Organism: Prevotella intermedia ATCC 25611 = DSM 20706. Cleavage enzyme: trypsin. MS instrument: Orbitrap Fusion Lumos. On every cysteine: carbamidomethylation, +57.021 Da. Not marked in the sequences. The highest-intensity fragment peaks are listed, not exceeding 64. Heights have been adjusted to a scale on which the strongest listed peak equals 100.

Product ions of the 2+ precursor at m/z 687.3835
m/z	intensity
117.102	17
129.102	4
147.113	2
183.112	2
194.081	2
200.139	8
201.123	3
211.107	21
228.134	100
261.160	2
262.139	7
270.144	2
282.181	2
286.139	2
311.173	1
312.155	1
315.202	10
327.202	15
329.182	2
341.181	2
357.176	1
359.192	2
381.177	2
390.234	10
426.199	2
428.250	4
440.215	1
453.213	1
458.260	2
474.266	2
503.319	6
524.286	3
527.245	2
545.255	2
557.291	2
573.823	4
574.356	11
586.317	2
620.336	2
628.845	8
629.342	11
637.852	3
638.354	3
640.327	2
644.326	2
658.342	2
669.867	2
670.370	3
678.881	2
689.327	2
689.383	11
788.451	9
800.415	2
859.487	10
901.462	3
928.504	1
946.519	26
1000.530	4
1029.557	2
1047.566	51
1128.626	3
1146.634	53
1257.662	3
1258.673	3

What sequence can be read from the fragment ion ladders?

A precursor at m/z 687.3835 with charge 2+ means a neutral mass of 1372.752 Da.

y ions in order from the C-terminus, measured from water plus a proton (19.018):
y1 147.113: +128.095 = K
y2 262.139: +115.026 = perhaps D
y3 390.234: +128.095 = K
y4 503.319: +113.085 = L/I
y5 574.356: +71.037 = A
y6 689.383: +115.027 = D
y7 788.451: +99.068 = V
y8 859.487: +71.036 = A
y9 946.519: +87.032 = S
y10 1047.566: +101.047 = T
y11 1146.634: +99.068 = V
Beyond the last y ion, up to the whole peptide (MH+): 227.13 = maybe A + R, or L/I + N, or Q + V; order not shown

From the N-terminus, the b series, with one proton (1.007) as its origin:
b2 228.134: +227.127 = maybe A + R, or L/I + N, or Q + V; order not shown
b3 327.202: +99.068 = V
b4 428.250: +101.048 = T
b6 586.317: +158.067 = maybe A + S, or G + T; order not shown
b8 800.415: +214.098 = maybe D + V; order not shown

Result: [227.127 Da]VTSAVDALK[115.026 Da]K, incomplete where a mass is shown. L is written for L/I.

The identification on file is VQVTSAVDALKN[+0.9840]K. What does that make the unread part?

VQ weighs 227.127, for the gap of 227.127.
N[+0.9840] weighs 115.027, for the gap of 115.026.
Whole peptide: calculated 1372.756 Da, measured 1372.752.

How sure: 99%
What each peak is: b2 = 228.134; y11 = 1146.634; y10 = 1047.566; y9 = 946.519; b2-NH3 = 211.107; b3 = 327.202; y6 = 689.383; y12-NH3++ = 629.342; y5 = 574.356; y3 = 390.234; y8 = 859.487; y7 = 788.451; a2 = 200.139; y12-H2O++ = 628.845; y2 = 262.139; y4 = 503.319; y1-H2O = 129.102; b4 = 428.250; y11++ = 573.823; y12++ M+1 = 638.354; y12-NH3 M+1 = 1258.673; y12-NH3 = 1257.662; y10++ = 524.286; y11-H2O = 1128.626; internal VT = 201.123; y12++ = 637.852; internal QVT = 329.182; y1 = 147.113; y10-H2O = 1029.557; b6 = 586.317; internal VT-H2O = 183.112; internal AVD = 286.139; b8 = 800.415; internal VTSA = 359.192; internal AVDA = 357.176; internal QVT-H2O = 311.173; y9-H2O = 928.504